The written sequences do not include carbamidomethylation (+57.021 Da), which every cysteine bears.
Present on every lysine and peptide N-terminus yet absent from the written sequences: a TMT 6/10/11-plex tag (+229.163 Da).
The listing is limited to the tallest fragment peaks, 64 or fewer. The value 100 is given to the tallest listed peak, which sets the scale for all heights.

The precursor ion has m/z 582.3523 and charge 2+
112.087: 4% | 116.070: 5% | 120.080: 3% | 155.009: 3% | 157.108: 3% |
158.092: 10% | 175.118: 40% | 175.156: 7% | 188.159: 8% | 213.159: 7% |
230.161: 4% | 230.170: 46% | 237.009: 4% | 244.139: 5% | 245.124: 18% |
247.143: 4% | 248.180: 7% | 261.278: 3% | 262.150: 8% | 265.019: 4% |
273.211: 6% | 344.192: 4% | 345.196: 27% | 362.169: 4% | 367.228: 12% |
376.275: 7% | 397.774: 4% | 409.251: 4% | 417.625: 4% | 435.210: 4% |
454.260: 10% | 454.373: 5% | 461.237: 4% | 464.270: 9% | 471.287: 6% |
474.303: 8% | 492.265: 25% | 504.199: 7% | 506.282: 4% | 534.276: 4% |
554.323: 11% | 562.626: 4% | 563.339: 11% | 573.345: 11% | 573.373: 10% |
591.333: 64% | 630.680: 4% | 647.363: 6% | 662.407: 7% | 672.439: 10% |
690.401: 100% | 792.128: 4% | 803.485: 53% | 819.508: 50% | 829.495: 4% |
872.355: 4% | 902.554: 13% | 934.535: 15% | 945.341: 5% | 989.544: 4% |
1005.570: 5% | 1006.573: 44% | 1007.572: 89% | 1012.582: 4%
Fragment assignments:
  175.118 y1
  262.150 y2
  474.303 y4
  573.373 y5
  672.439 y6
  819.508 y7
  345.196 b1
  492.265 b2
  591.333 b3
  690.401 b4
  803.485 b5
  902.554 b6
  157.108 y1-H2O
  158.092 y1-NH3
  244.139 y2-H2O
  245.124 y2-NH3
  344.192 y3-NH3
  464.270 a2
  563.339 a3
  662.407 a4
  573.345 parent-H2O++
  213.159 int(VL)
  247.143 int(FV)
  112.087 immonium R-NH3
  120.080 immonium F
  230.170 intact tag
Best candidate: DFVVLVSR, 99%
Modifications: only the fixed ones; Explained intensity: 62%; Source protein: Acetyl-coenzyme A thioesterase (Acot12, Q9DBK0); Position in protein: 451-458; Observed mass: 1162.690 Da; Stretches of unproven order: none

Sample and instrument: Organism(s): Mus musculus. Conditions of this sample: strain: C57BL/6J; genotype: wild type. The proteins had been digested by trypsin. The spectra were recorded on Orbitrap Fusion Lumos.